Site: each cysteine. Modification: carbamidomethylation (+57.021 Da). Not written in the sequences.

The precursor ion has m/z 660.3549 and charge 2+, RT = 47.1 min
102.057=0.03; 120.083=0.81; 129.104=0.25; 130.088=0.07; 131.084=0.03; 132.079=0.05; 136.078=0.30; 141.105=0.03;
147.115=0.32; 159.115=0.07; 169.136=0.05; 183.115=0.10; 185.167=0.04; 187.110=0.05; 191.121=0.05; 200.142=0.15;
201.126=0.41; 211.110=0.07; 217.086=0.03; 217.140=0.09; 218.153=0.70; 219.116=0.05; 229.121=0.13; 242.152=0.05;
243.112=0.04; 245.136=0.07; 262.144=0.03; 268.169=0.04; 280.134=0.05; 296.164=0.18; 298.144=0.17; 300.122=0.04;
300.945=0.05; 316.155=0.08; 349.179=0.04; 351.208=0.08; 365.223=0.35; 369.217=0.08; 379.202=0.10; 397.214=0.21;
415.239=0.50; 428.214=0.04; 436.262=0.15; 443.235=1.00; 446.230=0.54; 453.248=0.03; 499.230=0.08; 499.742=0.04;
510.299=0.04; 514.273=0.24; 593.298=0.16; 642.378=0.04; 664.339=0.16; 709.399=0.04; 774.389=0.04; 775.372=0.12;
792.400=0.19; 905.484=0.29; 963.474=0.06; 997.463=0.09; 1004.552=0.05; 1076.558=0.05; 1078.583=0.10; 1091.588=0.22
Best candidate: EVSVIQAFPSDK
Certainty: 0.99
Other possibilities: none
Intensity explained: 49% | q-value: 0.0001 | Order not fixed by the main ion series: E1-V2
Labelled peaks: imm F 120.083 | y4 446.230 | a2 201.126 | y1 147.115 | y8 905.484 | y1-H2O 129.104 | y10 1091.588 | b4-H2O 397.214 | y7 792.400 | b3-H2O 298.144 | y6 664.339 | y5 593.298 | b2 229.121 | y7-NH3 775.372 | b3 316.155 | b2-H2O 211.110 | int(VS-CO) 159.115 | y1-NH3 130.088 | int(VS) 187.110 | int(IQ) 242.152 | int(AF) 219.116 | int(AF-CO) 191.121 | y9 1004.552 | b5-H2O 510.299 | y3 349.179 | y7-H2O 774.389 | b7-H2O 709.399 | int(PSD) 300.122 | y8^2 453.248 | y2 262.144 | a1 102.057

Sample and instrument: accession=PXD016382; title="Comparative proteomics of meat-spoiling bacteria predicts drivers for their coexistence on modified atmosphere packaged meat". Recorded for this sample: material: bacterial cells; medium: meat simulation medium; time: exponential growth phase. Digested with trypsin. Instrument: Q Exactive HF-X, HCD.